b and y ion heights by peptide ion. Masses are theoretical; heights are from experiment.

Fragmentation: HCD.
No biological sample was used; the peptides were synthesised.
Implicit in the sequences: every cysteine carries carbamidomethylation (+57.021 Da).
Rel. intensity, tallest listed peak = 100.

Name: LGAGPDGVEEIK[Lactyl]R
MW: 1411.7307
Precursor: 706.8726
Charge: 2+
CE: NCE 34
   mass/charge    Abundance %          label
--------------------------------------------
       171.113             28             b2
       175.119             26             y1
       242.150             10             b3
       299.171              9             b4
       375.235             18             y2
       488.319             23             y3
       511.251              4             b6
       557.791             50          y9^2+
       586.301             27         y10^2+
       617.362             35             y4
       621.820              4         y11^2+
       650.331              4         y12^2+
       667.341              2             b8
       746.404            100             y5
       845.473             24             y6
       902.494             78             y7
       925.426              1            b10
      1017.521             43             y8
      1114.574             53             y9
      1171.595             34            y10
      1242.632              8            y11
      1299.654             12            y12
END

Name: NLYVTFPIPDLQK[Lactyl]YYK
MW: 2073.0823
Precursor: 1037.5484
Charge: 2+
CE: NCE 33
   mass/charge    Abundance %          label
--------------------------------------------
       147.113             21             y1
       228.134             74             b2
       310.176              6             y2
       391.198            100             b3
       473.239              7             y3
       673.356             14             y4
       801.414              7             y5
       835.435              5             b7
       914.498             25             y6
       948.519             13             b8
      1126.578             54             y8
      1336.715             41            y10
      1483.783              7            y11
END

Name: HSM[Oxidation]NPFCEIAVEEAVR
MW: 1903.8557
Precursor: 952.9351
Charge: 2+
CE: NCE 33
   mass/charge    Abundance %          label
--------------------------------------------
       175.119            100             y1
       225.098             67             b2
       345.224             18             y3
       372.134              7             b3
       474.267             21             y4
       486.177             28             b4
       603.310             15             y5
       702.378             27             y6
       730.298             75             b6
       773.415             35             y7
       886.499             21             y8
      1015.542             16             y9
END

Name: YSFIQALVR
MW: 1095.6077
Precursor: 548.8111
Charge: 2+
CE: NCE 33
   mass/charge    Abundance %          label
--------------------------------------------
       175.119             22             y1
       251.103             19             b2
       274.187              7             y2
       350.229              2          y6^2+
       387.271             11             y3
       398.171              7             b3
       458.309             37             y4
       586.367            100             y5
       699.451             63             y6
       846.520             63             y7
       933.552             50             y8
END

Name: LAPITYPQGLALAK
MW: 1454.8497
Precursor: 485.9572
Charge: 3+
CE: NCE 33
   mass/charge    Abundance %          label
--------------------------------------------
       147.113             22             y1
       185.128             43             b2
       218.150             32             y2
       282.181              7             b3
       331.234             21             y3
       399.248             39          y8^2+
       402.271             40             y4
       515.355             11             y5
       572.377            100             y6
       659.376              5             b6
       700.435             21             y7
       797.488             57             y8
       960.551              5             y9
      1061.599             23            y10
END

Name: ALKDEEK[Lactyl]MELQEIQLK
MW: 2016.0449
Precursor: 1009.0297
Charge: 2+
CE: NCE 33
   mass/charge    Abundance %          label
--------------------------------------------
       147.113             91             y1
       185.128             35             b2
       260.197             99             y2
       388.255             79             y3
       428.250             86             b4
       501.340             95             y4
       557.293             43             b5
       573.771             26          b9^2+
       630.382             70             y5
       686.336             48             b6
       758.441             54             y6
       758.864             16         b12^2+
       871.525             55             y7
       886.452             61             b7
       916.969             33         y14^2+
      1000.567             65             y8
      1017.492             45             b8
      1131.608            100             y9
      1146.535             72             b9
      1259.619             53            b10
      1331.724             68            y10
      1387.677             22            b11
      1460.766             41            y11
      1516.720             27            b12
      1589.809             30            y12
      1704.836             39            y13
END

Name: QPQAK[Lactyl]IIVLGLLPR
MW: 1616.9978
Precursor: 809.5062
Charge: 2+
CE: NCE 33
   mass/charge    Abundance %          label
--------------------------------------------
       175.119              9             y1
       226.119             11             b2
       272.172             26             y2
       354.177              4             b3
       384.261              1          y7^2+
       385.256             11             y3
       425.214             33             b4
       497.345              2          y9^2+
       498.340              4             y4
       555.361             35             y5
       597.403              1         y10^2+
       625.330              2             b5
       668.445             35             y6
       738.414              1             b6
       745.477              4         y13^2+
       767.514             49             y7
       880.598            100             y8
       950.567              1             b8
       993.682             94             y9
      1193.798             36            y10
      1264.835             30            y11
      1392.894             52            y12
END

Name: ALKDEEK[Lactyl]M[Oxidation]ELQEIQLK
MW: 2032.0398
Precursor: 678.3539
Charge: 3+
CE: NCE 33
   mass/charge    Abundance %          label
--------------------------------------------
       147.113             33             y1
       185.128             31             b2
       260.197             41             y2
       313.223              4             b3
       379.724              3          y6^2+
       388.255             41             y3
       428.250             16             b4
       436.266              2          y7^2+
       443.729             20          b7^2+
       501.340             40             y4
       517.247             10          b8^2+
       557.293             17             b5
       581.768             11          b9^2+
       630.382             62             y5
       686.336             27             b6
       702.340             34         b11^2+
       758.441            100             y6
       871.525             55             y7
       886.452             44             b7
       924.967              8         y14^2+
      1000.567             45             y8
      1033.487             12             b8
      1147.603             14             y9
      1162.530             31             b9
      1275.614              6            b10
END